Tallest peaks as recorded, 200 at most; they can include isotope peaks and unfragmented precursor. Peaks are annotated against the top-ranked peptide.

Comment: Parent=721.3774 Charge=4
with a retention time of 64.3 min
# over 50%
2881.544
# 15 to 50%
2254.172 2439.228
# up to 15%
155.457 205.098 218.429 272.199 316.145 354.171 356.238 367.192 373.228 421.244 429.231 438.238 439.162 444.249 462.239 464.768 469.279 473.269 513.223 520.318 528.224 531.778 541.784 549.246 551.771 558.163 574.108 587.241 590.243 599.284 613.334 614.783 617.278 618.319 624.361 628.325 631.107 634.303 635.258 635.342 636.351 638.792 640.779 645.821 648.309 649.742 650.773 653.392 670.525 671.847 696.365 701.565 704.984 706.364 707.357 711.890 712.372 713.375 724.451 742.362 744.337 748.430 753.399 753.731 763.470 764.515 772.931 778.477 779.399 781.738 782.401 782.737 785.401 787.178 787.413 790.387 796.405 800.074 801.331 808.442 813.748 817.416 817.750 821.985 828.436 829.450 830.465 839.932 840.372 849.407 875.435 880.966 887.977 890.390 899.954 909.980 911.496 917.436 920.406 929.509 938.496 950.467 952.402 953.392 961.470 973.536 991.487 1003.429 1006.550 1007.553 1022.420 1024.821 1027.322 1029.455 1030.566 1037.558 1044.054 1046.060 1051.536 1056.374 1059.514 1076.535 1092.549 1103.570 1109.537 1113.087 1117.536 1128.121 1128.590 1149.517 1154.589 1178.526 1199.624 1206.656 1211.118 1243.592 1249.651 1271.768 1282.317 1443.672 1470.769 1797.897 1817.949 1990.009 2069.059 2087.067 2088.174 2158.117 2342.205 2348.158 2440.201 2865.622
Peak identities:
y4 520.32
y5 +D 635.34
y10 1206.66
y14^2 830.47
y15^2 +D 887.98
y16^2 +T 938.50
y17 +N 1990.01
y18 +P 2087.07
y18^2 1044.05
y18^3 696.37
y19 +A 2158.12
y21 +SP 2342.21
y22 +P 2439.23
y22^3 813.75
b3 +DVT 316.15
b4 +K 444.25
b6 +PS 628.33
b8 +PA 796.41
b20^3 707.36
y5-NH3 618.32
y6-H2O^2 373.23
y9-NH3 1076.54
y16-H2O^2 929.51
y18-H2O 2069.06
y22-H2O^2 1211.12
b8-NH3 779.40
b9-H2O^2 438.24
b20-H2O^2 1051.54
y5+i 636.35
Best candidate: DVTKPSPAPNTDRPISLSNEKDFVVR, 90%
Mods: none | Chemical formula: C125H204N36O42 | Calculated mass: 2881.4934 Da | Error: -4.5 ppm | Cleavages seen: 14 of 25 | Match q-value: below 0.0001 | Neutral mass: 2881.480 Da | Stretches of unproven order: D1-T3, R13-S16, L17-E20, F23-R26

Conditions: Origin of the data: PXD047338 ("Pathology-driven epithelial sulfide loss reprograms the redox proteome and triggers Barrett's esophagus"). Sample: Homo sapiens. Sample details: material: esophageal biopsy. Digestion was done with trypsin. Acquisition was done on timsTOF Pro 2.